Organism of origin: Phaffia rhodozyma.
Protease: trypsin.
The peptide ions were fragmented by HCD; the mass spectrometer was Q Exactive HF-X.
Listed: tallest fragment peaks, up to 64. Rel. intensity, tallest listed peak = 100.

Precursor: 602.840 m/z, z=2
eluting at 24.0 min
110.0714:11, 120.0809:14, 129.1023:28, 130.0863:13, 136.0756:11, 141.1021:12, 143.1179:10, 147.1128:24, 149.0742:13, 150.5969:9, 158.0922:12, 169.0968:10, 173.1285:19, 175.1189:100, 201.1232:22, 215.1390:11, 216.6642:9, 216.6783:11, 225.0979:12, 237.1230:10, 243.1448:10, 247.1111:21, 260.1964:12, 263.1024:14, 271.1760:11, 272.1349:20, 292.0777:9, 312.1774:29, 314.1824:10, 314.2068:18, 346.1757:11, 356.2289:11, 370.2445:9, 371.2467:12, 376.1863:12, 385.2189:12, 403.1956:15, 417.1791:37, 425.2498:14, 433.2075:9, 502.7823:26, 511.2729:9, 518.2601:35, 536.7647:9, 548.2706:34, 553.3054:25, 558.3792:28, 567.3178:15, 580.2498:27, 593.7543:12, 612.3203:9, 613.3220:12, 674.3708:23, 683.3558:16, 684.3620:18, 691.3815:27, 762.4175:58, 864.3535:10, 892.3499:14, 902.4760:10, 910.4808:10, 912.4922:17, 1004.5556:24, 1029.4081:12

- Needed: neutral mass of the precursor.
  The value is 1203.665 Da, the product of (m/z − 1.00728) and 2.

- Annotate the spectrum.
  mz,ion
147.1128,y1
260.1964,y2
691.3815,y6
762.4175,y7
1004.5556,y8
502.7823,y8++
553.3054,y9++
201.1232,b2
129.1023,y1-H2O
130.0863,y1-NH3
425.2498,b3-H2O
173.1285,a2

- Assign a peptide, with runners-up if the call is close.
  1. VTK[GG]ATAQMLK: 0.99

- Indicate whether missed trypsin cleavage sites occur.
  No.